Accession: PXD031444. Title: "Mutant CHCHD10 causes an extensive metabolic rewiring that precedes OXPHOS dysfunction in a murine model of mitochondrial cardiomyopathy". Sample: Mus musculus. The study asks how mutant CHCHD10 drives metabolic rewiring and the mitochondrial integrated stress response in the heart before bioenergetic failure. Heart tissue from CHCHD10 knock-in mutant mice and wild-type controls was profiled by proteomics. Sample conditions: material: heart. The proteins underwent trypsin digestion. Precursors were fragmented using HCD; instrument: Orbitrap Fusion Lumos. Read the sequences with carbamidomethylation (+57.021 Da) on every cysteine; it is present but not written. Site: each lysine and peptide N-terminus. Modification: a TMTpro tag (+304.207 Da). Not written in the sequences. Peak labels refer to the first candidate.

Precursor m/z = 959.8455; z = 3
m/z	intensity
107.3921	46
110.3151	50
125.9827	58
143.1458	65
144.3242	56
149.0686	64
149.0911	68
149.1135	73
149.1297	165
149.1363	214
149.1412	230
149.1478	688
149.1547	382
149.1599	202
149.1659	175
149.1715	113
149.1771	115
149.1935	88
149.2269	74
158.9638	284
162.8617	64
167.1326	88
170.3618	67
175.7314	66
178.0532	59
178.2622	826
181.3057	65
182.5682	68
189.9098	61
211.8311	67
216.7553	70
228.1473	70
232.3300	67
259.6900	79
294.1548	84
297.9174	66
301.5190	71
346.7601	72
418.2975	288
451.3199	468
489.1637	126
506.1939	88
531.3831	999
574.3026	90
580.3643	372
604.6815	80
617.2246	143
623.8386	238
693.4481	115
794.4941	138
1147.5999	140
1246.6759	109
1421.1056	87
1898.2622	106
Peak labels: 451.3199 y1 | 580.3643 y2 | 693.4481 y3 | 794.4941 y4 | 418.2975 b1 | 531.3831 b2 | 1147.5999 b7 | 1246.6759 b8 | 489.1637 internal PEM(ox)D | 617.2246 internal PEM(ox)DQ
Rank 1: LIPEM(ox)DQVFTEVEMTTLEK
Confidence: 0.90
Mods: oxidation on M5
Formula: C115[13C]14H211N23[15N]4O41S2
Theoretical neutral mass: 2876.5048 Da
Precursor error: +3.4 ppm
Share of listed intensity explained: 33%
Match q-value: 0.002
Taxon: Mus musculus
Observed mass: 2876.515 Da
Residues whose order the peaks leave open: P3-Q7, F9-T15